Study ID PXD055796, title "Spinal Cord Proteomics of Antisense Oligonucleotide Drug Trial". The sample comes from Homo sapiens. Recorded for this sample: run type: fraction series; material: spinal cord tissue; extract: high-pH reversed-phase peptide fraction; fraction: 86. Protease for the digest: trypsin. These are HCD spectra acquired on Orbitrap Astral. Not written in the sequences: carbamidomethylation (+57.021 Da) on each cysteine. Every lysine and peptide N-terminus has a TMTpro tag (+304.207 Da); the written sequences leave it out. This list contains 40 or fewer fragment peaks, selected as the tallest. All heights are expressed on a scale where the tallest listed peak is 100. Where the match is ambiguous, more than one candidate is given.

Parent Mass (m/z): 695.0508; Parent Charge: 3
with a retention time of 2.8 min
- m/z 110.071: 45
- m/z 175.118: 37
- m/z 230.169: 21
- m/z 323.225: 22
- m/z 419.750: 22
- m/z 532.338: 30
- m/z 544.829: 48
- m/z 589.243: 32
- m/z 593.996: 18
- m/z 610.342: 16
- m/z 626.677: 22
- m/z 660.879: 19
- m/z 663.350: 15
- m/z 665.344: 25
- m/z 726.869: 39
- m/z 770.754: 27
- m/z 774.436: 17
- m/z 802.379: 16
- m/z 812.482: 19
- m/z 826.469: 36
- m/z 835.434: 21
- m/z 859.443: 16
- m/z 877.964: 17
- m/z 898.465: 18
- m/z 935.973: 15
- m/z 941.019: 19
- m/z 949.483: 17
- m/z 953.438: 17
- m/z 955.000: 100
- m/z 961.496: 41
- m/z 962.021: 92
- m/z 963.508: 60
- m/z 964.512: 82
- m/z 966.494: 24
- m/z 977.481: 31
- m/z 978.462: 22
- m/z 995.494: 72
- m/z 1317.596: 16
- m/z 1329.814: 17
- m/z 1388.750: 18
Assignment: VQVAVMRPEVTHQER
Confidence: 0.90
Mods: only the fixed ones
Molecular formula: C83[13C]7H152N26[15N]2O26S
Calculated monoisotopic mass: 2082.1329 Da
Share of listed intensity explained: 29%
Cleavages seen: 5 of 14
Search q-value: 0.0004
Protein match: Isoform 2 of Semaphorin-4D (SEMA4D, Q92854-2)
Location: 690-704
Observed mass: 2082.131 Da
Stretches of unproven order: V1-Q2, A4-R7, P8-H12, Q13-E14
Assignments:
110.071,imm(H)
175.118,y1
532.338,b2
544.829,b7++
726.869,y12++
826.469,b12++
977.481,y8-H2O
978.462,y8-NH3
995.494,y8